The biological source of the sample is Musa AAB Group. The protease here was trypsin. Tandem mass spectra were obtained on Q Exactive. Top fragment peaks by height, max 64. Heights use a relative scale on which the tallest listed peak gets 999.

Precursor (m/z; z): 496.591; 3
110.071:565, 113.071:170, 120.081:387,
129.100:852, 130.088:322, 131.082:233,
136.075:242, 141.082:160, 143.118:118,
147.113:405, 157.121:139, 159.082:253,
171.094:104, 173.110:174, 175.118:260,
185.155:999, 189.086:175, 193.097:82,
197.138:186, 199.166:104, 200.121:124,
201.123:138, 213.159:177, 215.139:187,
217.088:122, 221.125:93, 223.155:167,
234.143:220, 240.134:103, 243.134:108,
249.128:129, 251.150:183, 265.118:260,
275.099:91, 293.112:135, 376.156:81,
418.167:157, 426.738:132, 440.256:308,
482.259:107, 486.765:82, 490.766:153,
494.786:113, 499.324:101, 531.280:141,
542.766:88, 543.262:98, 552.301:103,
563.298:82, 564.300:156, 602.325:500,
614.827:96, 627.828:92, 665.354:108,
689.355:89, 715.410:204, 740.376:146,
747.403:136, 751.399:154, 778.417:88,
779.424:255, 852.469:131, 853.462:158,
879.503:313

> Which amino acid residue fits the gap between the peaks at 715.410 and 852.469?
They sit 137.059 apart, and that matches histidine (H) (residue mass 137.059).

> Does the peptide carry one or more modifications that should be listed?
No, none.

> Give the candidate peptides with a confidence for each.
GTTTFQHIALNER
Conf.: almost certain
Other contenders: none found

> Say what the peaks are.
H immonium = 110.071, y5+ = 602.325, F immonium = 120.081, y1+ = 175.118, a2+ = 131.082, y6+ = 715.410, y9++ = 564.300, y8++ = 490.766, y7++ = 426.738, y7+ = 852.469, y11++ = 665.354, y8-NH3++ = 482.259, y10++ = 614.827

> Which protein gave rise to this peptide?
Soluble inorganic pyrophosphatase (GSMUA_277950.1, A0A804J8N7, Musa acuminata), residues 12 to 24 (other genes whose proteins hold it: 2).

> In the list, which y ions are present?
y1, y5, y6, y7, y8, y9, y10 and y11.

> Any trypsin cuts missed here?
No.